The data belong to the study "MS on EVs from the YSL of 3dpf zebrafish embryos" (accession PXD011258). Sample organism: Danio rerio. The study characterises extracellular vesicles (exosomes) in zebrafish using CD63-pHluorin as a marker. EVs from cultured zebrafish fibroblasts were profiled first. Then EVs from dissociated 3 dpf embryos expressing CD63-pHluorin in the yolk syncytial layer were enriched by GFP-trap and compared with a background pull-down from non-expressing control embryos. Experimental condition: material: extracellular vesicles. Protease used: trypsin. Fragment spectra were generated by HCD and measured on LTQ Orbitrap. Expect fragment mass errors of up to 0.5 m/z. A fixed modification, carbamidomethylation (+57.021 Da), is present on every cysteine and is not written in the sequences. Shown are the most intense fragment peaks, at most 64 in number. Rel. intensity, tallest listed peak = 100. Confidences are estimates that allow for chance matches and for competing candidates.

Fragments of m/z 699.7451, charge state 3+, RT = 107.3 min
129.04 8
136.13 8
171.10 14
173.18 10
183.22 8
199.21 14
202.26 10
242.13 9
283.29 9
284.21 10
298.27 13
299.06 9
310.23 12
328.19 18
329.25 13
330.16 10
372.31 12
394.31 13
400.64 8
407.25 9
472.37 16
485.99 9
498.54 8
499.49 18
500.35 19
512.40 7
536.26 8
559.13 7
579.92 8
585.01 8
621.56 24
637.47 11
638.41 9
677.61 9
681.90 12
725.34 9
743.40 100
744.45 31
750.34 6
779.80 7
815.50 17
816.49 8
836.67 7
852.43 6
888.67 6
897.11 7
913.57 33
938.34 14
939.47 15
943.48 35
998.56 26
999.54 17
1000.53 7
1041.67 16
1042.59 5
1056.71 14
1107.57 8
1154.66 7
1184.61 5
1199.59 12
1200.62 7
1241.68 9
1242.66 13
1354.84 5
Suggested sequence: GIVHPTPIQIQGIPTILSGR [highly likely, 90%]
Modified residues: none; Elemental formula: C95H161N27O26; Explained intensity: 45%; Cleavages seen: 8 of 19; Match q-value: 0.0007; Species: Danio rerio; Stretches of unproven order: G1-I2, V3-H4, P5-I8, P14-R20
Assigned peaks: 743.40 y7, 943.48 b9, 913.57 y9, 744.45 y7 13C, 621.56 b12++, 815.50 b8, 1041.67 y10, 472.37 b9++, 171.10 b2, 1056.71 b10, 372.31 y7++, 242.13 a3, 1241.68 b12, 407.25 b4, 816.49 b8 13C, 512.40 y10-H2O++, 1154.66 y11, 1184.61 b11, 1042.59 y10 13C, 1354.84 b13